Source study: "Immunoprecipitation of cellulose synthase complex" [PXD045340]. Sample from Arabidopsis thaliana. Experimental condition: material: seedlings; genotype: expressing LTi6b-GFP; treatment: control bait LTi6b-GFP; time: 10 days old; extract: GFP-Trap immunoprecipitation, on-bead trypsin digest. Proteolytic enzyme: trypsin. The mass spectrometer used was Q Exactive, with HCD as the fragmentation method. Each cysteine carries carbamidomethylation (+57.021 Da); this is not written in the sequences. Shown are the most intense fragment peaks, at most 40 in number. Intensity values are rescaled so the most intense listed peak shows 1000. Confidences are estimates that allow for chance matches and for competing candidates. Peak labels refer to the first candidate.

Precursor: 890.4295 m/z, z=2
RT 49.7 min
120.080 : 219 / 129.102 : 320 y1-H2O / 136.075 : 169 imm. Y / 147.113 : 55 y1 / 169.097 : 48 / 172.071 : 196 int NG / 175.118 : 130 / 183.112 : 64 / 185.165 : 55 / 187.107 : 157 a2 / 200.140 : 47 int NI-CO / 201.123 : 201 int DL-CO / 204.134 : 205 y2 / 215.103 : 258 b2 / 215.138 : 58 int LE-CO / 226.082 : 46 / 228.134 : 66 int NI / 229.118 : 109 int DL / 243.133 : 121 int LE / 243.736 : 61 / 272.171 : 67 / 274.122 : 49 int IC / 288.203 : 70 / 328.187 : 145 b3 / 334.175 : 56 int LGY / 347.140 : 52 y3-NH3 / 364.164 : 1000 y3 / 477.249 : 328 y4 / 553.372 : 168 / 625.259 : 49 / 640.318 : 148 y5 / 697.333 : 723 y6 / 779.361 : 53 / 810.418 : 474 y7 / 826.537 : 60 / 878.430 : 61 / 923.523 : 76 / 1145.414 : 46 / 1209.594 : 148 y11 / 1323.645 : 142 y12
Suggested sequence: VDLENGDNILGYICGK, secure
Mods: only the fixed ones; Elemental formula: C76H122N20O27S; Precursor mass error: -3.6 ppm; Intensity explained: 80%; Bond coverage: 11 of 15; Neutral mass: 1778.844 Da; Stretches of unproven order: V1-D2, G6-I9